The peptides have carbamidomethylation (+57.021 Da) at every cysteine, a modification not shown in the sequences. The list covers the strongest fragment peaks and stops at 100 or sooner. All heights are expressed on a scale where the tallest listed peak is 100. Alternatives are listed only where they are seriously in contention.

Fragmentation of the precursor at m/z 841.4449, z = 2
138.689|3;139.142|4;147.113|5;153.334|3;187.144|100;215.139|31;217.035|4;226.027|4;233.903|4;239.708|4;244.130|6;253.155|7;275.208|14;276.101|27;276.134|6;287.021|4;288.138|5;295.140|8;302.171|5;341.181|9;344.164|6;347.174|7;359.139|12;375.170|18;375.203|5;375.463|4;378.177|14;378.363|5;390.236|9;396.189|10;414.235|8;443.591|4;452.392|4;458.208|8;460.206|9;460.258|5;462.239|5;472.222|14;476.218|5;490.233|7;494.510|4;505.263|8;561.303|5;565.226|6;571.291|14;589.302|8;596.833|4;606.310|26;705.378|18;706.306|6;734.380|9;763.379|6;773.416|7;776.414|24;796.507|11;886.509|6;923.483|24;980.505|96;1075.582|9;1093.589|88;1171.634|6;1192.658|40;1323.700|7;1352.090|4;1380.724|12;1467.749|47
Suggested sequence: TISGMVLGFAVTDDKK (99%)
Molecular formula: C74H124N18O24S; Calculated monoisotopic mass: 1680.8757 Da; Mass error: -0.2 ppm; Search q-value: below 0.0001; Precursor neutral mass: 1680.875 Da; Order not fixed by the main ion series: T1-I2
Labelled peaks: 147.113 is y1; 187.144 is a2; 215.139 is b2; 244.130 is internal DK; 275.208 is y2; 276.101 is internal SGM; 276.134 is internal GFA; 288.138 is internal GMV; 302.171 is b3; 341.181 is b4-18; 375.170 is internal SGMV; 375.203 is internal GFAV; 390.236 is y3; 460.206 is internal TDDK; 462.239 is a5; 472.222 is b5-18; 490.233 is b5; 505.263 is y4; 561.303 is a6; 571.291 is b6-18; 589.302 is b6; 596.833 is y11^2; 606.310 is y5; 705.378 is y6; 734.380 is y14^2; 776.414 is y7; 923.483 is y8; 980.505 is y9; 1075.582 is y10-18; 1093.589 is y10; 1192.658 is y11; 1323.700 is y12; 1380.724 is y13; 1467.749 is y14

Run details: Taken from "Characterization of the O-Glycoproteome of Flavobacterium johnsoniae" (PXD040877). Origin (species): Flavobacterium johnsoniae UW101. The sample: strain: UW101; extract: SDS-PAGE gel bands, trypsin digest. Peptides were generated by digestion with trypsin. The spectra were recorded on Orbitrap Fusion Lumos.